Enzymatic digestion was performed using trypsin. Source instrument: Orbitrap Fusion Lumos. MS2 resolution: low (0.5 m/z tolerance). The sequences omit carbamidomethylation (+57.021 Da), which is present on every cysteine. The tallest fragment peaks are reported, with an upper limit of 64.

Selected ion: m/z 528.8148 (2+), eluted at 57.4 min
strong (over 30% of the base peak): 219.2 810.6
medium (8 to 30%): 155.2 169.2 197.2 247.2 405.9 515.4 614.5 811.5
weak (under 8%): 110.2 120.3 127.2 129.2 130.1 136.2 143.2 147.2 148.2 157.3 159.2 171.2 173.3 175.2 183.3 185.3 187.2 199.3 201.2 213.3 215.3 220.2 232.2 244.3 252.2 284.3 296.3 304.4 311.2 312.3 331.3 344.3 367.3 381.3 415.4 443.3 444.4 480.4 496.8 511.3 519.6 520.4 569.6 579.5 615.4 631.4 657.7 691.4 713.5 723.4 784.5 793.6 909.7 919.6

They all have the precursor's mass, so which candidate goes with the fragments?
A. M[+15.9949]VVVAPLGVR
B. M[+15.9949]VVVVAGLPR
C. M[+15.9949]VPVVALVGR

C, that is, M[+15.9949]VPVVALVGR. Matched b and y ions by option: 7 for A, 6 for B and 13 for C.

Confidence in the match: almost certain
Interpreted peaks: a1 (120.3); y1 (175.2); a2 (219.2); b2 (247.2); y3 (331.3); y8(2+) (405.9); y4 (444.4); y5 (515.4); y6 (614.5); y6 13C (615.4); y7 (713.5); y8 (810.6); y8 13C (811.5)